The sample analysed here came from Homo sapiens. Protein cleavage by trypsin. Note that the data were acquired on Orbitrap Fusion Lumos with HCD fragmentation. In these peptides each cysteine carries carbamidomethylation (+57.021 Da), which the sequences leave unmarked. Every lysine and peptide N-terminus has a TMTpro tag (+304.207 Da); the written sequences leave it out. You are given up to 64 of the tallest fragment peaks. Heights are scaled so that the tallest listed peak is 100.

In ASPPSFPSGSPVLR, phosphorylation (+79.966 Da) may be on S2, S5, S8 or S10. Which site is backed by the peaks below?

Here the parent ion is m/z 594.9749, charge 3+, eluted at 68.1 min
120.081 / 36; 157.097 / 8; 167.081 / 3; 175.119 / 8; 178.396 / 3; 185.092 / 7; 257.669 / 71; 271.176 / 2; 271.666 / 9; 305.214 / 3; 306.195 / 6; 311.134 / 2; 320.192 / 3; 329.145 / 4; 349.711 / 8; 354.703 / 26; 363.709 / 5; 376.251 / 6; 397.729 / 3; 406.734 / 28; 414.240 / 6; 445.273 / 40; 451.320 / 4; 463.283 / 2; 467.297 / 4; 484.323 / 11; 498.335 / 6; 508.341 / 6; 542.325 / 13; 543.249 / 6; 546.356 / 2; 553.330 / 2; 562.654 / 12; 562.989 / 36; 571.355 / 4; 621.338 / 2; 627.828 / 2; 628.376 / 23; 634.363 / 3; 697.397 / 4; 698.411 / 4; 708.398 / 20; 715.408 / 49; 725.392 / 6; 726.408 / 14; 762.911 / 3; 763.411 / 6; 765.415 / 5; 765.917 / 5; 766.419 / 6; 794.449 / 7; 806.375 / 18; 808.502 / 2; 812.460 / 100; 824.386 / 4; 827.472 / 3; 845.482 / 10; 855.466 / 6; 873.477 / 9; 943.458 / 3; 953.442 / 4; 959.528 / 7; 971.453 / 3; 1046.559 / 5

Looking at b(2) at 543.249 and y(10) at 1046.559, the match is with S2, not with S5. On the basis of y(8)++ at 406.734, y(7) at 715.408 and y(8) at 812.460, the site that fits is S2, not S8. The signal assigned to y(8)++ at 406.734, y(7) at 715.408 and y(8) at 812.460 is compatible with S2 and not with S10. The peptide is AS[Phospho]PPSFPSGSPVLR, with the modification on S2.

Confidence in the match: secure
Fragment annotation: 812.460 = y(8), 715.408 = y(7), 445.273 = b(2)-H3PO4, 120.081 = imm F, 406.734 = y(8)++, 628.376 = y(6), 806.375 = b(5)-H2O, 726.408 = b(5)-H3PO4, 542.325 = b(3)-H3PO4, 484.323 = y(4), 873.477 = b(6)-H3PO4, 157.097 = internal PS-CO, 175.119 = y(1), 959.528 = y(9), 794.449 = y(8)-H2O, 185.092 = internal PS, 543.249 = b(2), 376.251 = b(1), 1046.559 = y(10), 953.442 = b(6)-H2O, 467.297 = y(4)-NH3, 329.145 = internal PSGS, 824.386 = b(5), 571.355 = y(5), 697.397 = y(7)-H2O, 971.453 = b(6), 943.458 = a(6), 305.214 = cleaved tag, 397.729 = y(8)-H2O++, 167.081 = internal PS-H2O, 271.176 = y(2)-NH3